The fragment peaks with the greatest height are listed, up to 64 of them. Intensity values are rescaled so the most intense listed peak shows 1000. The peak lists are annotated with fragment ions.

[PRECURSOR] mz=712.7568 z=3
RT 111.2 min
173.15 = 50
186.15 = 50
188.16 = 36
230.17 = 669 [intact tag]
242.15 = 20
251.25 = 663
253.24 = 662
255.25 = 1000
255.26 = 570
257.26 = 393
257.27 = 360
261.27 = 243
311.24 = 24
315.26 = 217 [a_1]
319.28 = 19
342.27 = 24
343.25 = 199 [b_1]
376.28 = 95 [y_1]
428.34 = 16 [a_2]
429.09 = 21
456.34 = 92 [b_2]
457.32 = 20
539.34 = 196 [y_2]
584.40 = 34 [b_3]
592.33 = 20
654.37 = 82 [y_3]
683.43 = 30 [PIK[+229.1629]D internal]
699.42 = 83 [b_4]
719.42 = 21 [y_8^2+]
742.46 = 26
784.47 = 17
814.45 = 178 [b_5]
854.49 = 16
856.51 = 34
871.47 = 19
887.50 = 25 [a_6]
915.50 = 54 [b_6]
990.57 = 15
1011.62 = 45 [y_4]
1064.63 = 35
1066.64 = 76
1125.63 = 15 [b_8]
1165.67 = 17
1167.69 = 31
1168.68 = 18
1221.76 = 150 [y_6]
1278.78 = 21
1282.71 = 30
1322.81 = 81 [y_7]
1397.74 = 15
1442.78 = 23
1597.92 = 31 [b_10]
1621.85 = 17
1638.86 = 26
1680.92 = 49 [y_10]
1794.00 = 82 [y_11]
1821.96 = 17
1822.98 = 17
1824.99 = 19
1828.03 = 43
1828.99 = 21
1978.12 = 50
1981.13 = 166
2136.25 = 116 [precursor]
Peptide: [+229.1629]-ILQDDTPIK[+229.1629]DYK[+229.1629] (confident)
Chemical formula: C89[13C]12H165N18[15N]3O28
Share of listed intensity explained: 34%
Bond coverage: 10 of 11
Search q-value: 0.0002
Protein match: UV excision repair protein RAD23 (A0A3Q2DCG1)
Location: 52-63
Protein's organism: Cyprinodon variegatus

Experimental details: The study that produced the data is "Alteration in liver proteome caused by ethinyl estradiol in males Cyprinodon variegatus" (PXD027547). organism=Cyprinodon variegatus. Experimental condition: run type: fraction series; material: liver; sex: male; TMT mix: 5 ethinyl estradiol 100 ng/L pools and 5 solvent control (DMSO) pools; time: 7 days exposure. Protease used: trypsin. For these measurements the instrument was LTQ Orbitrap Elite.